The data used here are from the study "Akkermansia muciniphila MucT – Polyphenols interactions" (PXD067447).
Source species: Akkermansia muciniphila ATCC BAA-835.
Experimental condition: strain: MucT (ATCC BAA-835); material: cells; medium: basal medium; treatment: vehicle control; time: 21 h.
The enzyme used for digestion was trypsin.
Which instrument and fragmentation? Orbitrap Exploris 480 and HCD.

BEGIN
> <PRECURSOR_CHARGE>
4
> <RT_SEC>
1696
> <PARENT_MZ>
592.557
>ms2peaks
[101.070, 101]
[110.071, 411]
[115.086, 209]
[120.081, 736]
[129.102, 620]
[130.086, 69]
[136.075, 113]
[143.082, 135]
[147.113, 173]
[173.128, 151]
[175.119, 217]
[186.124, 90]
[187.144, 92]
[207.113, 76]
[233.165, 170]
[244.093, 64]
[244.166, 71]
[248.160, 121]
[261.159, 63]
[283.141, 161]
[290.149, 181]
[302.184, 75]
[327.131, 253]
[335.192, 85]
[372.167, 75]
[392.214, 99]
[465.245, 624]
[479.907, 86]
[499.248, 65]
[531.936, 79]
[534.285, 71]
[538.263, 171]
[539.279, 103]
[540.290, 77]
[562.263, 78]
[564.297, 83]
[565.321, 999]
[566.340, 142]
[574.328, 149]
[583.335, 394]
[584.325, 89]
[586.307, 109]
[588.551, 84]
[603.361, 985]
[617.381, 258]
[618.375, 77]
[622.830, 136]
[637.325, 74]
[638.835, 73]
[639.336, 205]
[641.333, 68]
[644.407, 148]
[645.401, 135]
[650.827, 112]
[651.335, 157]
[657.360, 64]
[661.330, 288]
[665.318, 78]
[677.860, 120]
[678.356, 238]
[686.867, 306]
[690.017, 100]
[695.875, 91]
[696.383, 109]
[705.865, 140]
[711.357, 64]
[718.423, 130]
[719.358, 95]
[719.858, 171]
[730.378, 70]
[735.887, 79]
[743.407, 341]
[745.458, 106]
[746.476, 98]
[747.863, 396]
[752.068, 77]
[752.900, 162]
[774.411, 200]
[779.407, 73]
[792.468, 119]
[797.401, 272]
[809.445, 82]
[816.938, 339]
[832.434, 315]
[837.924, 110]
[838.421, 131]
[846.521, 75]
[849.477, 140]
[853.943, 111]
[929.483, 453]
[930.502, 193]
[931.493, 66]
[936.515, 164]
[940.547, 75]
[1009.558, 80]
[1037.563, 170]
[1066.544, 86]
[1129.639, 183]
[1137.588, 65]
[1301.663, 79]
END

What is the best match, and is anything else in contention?
NGKFDVLVGHYAHPGGDPAFIR - 99%

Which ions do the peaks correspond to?
y_1: 175.119
y_5: 603.361
y_5²⁺: 302.184
y_8: 832.434
y_9: 929.483
y_9²⁺: 465.245
y_10: 1066.544
y_11: 1137.588
y_12²⁺: 650.827
y_13²⁺: 719.358
y_13³⁺: 479.907
y_14²⁺: 747.863
y_15²⁺: 797.401
y_15³⁺: 531.936
y_16²⁺: 853.943
y_19³⁺: 690.017
b_5: 562.263
b_6: 661.330
b_7: 774.411
b_9: 930.502
b_10²⁺: 534.285
b_12: 1301.663
b_12²⁺: 651.335
b_13²⁺: 719.858
b_3-NH3: 283.141
b_13-NH3²⁺: 711.357
internal PGGD: 327.131
internal HYA: 372.167
Imm-H: 110.071
Imm-F: 120.081
Imm-Y: 136.075
Likely also present: AAFLQDPGEKTPVFVR/3 at m/z 592.32, with b_2 143.082, b_3 290.149, y_5 617.381, y_6 718.423, y_7 846.521, y_10 1129.639